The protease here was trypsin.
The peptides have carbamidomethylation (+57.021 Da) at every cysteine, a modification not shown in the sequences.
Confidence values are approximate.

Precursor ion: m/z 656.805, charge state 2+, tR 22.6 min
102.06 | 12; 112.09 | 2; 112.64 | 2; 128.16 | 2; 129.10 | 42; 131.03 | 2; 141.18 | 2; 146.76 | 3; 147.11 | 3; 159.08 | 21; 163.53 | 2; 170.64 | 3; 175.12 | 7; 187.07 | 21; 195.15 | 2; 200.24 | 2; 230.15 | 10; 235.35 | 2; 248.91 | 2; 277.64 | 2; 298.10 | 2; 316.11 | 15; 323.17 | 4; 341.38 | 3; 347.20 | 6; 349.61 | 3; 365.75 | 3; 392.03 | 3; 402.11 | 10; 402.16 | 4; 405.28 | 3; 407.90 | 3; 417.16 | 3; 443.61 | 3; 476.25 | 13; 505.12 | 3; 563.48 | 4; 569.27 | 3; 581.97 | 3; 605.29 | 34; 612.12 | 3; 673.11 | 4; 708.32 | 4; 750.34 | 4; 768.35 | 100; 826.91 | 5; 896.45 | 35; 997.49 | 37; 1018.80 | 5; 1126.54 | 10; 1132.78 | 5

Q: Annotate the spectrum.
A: {"y6": 768.35, "y8": 997.49, "y7": 896.45, "y5": 605.29, "b2": 187.07, "a2": 159.08, "b3": 316.11, "y4": 476.25, "immonium E": 102.06, "internal TK": 230.15, "y9": 1126.54, "y1": 175.12, "y3": 347.20, "b6": 708.32, "y6-18": 750.34, "b4": 417.16, "b3-18": 298.10, "immonium R-17": 112.09}

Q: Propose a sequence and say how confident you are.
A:
1) DAETKYEEATR (prob. 99%)

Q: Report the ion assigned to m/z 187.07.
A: m/z 187.07 corresponds to b2, i.e. the first 2 residues (DA), charge 1+.

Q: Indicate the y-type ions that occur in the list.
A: y1, y3, y4, y5, y6, y7, y8 and y9.